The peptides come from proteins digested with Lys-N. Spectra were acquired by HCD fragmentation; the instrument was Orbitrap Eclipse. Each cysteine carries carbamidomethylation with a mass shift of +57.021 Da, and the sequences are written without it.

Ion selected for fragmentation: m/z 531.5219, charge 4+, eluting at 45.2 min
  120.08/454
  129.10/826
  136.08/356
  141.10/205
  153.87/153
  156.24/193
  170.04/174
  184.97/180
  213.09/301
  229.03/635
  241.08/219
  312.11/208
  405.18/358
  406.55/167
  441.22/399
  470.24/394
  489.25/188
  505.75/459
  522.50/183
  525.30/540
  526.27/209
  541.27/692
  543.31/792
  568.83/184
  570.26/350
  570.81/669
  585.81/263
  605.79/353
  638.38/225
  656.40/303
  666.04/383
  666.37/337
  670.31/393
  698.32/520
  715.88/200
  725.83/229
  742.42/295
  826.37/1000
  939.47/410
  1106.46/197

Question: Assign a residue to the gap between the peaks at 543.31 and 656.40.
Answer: Here the gap is 113.09, a match for leucine or isoleucine (L/I) with its residue mass of 113.08.

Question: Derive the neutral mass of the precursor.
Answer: 2122.058 Da [(m/z − 1.00728) × 4].

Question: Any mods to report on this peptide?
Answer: The answer is no.

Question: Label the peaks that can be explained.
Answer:
- 405.18: y6-NH3²⁺
- 441.22: y3
- 470.24: y7²⁺
- 505.75: y8²⁺
- 525.30: b5-H2O
- 541.27: y9²⁺
- 543.31: b5
- 570.26: y4
- 605.79: y10²⁺
- 638.38: b6-H2O
- 656.40: b6
- 670.31: y11²⁺
- 698.32: y5
- 725.83: y12-NH3²⁺
- 826.37: y6
- 939.47: y7

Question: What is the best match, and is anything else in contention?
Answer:
1. KLEATLQEEAAIQQEHRE, 99%

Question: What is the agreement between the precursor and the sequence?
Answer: The theoretical value, m/z 531.5236, yields a relative error of -3.3 ppm.

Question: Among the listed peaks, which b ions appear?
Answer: b5 and b6.

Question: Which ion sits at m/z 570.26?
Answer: The ion y4 gives the peak at m/z 570.26; it corresponds to the last 4 residues (EHRE), charge 1+.

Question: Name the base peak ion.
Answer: The m/z 826.37 peak is y6, meaning the last 6 residues (QQEHRE), charge 1+.